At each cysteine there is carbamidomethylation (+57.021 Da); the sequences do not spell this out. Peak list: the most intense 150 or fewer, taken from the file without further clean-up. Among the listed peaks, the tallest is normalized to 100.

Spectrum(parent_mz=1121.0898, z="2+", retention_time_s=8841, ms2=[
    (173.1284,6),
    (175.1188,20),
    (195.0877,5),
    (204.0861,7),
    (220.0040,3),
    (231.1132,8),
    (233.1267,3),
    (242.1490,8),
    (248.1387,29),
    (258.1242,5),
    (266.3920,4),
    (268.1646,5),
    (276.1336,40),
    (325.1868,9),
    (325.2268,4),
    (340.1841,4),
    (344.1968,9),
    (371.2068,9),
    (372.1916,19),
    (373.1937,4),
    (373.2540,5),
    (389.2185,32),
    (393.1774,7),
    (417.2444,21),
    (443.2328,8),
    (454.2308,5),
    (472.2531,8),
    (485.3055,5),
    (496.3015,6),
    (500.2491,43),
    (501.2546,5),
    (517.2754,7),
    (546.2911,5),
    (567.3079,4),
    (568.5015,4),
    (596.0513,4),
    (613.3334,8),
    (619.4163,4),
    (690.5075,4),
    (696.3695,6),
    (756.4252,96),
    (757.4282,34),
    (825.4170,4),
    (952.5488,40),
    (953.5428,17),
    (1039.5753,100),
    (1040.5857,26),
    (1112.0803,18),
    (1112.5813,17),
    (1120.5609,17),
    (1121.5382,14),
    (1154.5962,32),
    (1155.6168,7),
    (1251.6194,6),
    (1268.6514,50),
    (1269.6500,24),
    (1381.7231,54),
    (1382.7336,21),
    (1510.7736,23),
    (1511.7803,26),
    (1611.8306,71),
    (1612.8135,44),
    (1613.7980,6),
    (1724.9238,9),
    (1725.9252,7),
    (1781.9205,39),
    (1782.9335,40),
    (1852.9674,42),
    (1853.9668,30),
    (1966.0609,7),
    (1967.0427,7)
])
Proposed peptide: QFIAGLTELNDSPVPLELER
Estimated confidence: 99%
Chemical formula: C100H161N25O33
Calculated mass: 2240.1689 Da
Bond coverage: 15 of 19
Neutral mass: 2240.165 Da
Residues the ladder does not order: Q1-F2, P13-V14, P15-L16, L18-E19
Explained peaks: 175.1188: y(1) | 242.1490: int IAG | 248.1387: a(2) | 258.1242: b(2)-H2O | 276.1336: b(2) | 340.1841: int PLE | 371.2068: b(3)-H2O | 372.1916: b(3)-NH3 | 373.1937: b(3)-NH3 iso1 | 389.2185: b(3) | 417.2444: y(3) | 443.2328: b(4)-NH3 | 500.2491: b(5)-NH3 | 501.2546: b(5)-NH3 iso1 | 517.2754: b(5) | 546.2911: y(4) | 613.3334: b(6)-NH3 | 756.4252: y(6) | 757.4282: y(6) iso1 | 952.5488: y(8) | 1039.5753: y(9) | 1040.5857: y(9) iso1 | 1112.0803: parent-H2O++ | 1112.5813: parent-H2O++ iso1 | 1154.5962: y(10) | 1251.6194: y(11)-NH3 | 1268.6514: y(11) | 1269.6500: y(11) iso1 | 1381.7231: y(12) | 1382.7336: y(12) iso1 | 1510.7736: y(13) | 1511.7803: y(13) iso1 | 1611.8306: y(14) | 1724.9238: y(15) | 1725.9252: y(15) iso1 | 1781.9205: y(16) | 1782.9335: y(16) iso1 | 1852.9674: y(17) | 1853.9668: y(17) iso1 | 1966.0609: y(18)

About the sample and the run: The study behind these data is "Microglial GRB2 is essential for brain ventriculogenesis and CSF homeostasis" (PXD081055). Organism(s): Mus musculus. Recorded for this sample: material: whole brain; genotype: wild type (Grb2 fl/fl control). Proteins were cut into peptides with trypsin. Precursors were fragmented using HCD; instrument: Q Exactive Plus.